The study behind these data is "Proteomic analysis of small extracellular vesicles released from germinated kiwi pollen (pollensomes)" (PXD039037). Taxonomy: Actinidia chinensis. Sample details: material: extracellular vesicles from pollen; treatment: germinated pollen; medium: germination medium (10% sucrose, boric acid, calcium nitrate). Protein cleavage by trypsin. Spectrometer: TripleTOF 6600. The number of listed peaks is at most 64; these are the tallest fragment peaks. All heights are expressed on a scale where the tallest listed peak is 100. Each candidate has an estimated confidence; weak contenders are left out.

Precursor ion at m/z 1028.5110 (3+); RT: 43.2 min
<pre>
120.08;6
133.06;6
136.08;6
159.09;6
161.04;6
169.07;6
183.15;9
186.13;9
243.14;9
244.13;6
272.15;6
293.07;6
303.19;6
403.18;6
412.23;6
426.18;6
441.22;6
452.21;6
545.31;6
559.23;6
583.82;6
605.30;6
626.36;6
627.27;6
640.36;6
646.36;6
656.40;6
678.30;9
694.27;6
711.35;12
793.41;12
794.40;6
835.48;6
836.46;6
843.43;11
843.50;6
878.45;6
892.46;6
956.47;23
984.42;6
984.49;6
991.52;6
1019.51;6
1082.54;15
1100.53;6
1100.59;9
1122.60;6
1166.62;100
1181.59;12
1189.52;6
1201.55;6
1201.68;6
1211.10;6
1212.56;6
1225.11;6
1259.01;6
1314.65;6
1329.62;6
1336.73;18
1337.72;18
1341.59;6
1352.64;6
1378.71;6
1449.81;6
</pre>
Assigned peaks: 545.31 (y4); 646.36 (y5 +T); 793.41 (y6 +F); 956.47 (y7 +Y); 1166.62 (y9 +PI); 583.82 (y9(2+)); 640.36 (y10(2+) +I); 1336.73 (y11 +G); 1449.81 (y12 +I); 843.43 (b8); 1314.65 (b13); 711.35 (b7-H2O); 1082.54 (b11-H2O); 1181.59 (b12-H2O); 136.08 (immonium Y)
Rank 1: SIAETNLNSAVVDC[+57.0215]C[+57.0215]IGIPIYFTELQR
Probability correct: 90%
Mods: carbamidomethylation on C14 and carbamidomethylation on C15
Matched intensity: 44%
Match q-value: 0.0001
Measured neutral mass: 3082.511 Da
Residues whose order the peaks leave open: S1-N8, S9-D13, P19-I20, E24-R27